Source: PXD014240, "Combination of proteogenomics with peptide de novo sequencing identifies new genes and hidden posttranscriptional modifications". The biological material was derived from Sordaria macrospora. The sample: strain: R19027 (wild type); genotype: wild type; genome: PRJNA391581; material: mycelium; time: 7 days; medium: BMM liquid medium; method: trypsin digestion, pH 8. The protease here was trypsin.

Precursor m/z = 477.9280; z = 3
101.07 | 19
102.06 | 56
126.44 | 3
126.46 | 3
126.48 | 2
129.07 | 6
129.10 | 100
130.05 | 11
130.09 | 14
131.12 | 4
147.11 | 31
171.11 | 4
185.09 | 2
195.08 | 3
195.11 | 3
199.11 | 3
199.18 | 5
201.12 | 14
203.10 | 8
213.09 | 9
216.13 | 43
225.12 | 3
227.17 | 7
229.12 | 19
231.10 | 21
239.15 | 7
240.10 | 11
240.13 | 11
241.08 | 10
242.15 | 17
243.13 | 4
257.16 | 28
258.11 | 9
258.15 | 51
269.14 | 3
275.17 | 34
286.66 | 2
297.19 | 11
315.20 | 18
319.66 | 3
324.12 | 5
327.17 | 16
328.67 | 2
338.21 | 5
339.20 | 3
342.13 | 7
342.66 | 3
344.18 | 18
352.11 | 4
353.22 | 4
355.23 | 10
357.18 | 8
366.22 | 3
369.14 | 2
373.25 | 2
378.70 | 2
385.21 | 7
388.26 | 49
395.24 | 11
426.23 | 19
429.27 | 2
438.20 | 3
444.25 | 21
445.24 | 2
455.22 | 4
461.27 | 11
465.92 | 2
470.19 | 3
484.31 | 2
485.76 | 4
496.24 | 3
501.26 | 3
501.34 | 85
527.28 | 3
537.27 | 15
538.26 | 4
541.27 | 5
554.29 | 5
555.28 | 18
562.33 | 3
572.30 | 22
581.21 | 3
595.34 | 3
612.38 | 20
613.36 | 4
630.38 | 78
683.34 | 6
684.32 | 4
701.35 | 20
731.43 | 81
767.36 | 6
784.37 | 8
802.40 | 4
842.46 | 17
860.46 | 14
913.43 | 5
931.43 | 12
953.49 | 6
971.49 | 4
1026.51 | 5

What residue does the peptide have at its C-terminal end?
Lysine [K].

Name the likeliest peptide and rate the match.
SKVEQETELLQK
Certainty: 0.99

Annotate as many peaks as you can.
129.10 (y1-H2O), 501.34 (y4), 731.43 (y6), 630.38 (y5), 102.06 (immonium E), 258.15 (y2-NH3), 388.26 (y3), 216.13 (b2), 275.17 (y2), 147.11 (y1), 257.16 (y2-H2O), 572.30 (b5), 231.10 (internal ET), 444.25 (b4), 612.38 (y5-H2O), 701.35 (b6), 426.23 (b4-H2O), 229.12 (internal VE), 344.18 (internal TEL), 315.20 (b3), 555.28 (b5-NH3), 242.15 (internal LQ), 842.46 (y7-H2O), 130.09 (y1-NH3), 201.12 (internal VE-CO), 860.46 (y7), 931.43 (b8), 297.19 (b3-H2O), 240.10 (internal EQ-H2O), 355.23 (internal LLQ), 258.11 (internal EQ), 213.09 (internal ET-H2O), 357.18 (internal VEQ), 203.10 (internal ET-CO), 227.17 (internal LL), 683.34 (b6-H2O), 913.43 (b8-H2O), 554.29 (b5-H2O), 1026.51 (b9-H2O), 199.18 (internal LL-CO), 243.13 (internal EL), 971.49 (y8-NH3), 802.40 (b7), 613.36 (y5-NH3), 684.32 (b6-NH3), 485.76 (y8-H2O^2), 342.66 (b6-NH3^2), 199.11 (b2-NH3), 366.22 (y6^2), 225.12 (internal EL-H2O), 484.31 (y4-NH3), 286.66 (b5^2)

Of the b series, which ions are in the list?
b2, b3, b4, b5, b6, b7 and b8.

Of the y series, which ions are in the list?
y1, y2, y3, y4, y5, y6 and y7.

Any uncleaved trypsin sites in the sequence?
The number of missed sites is 1: after K2.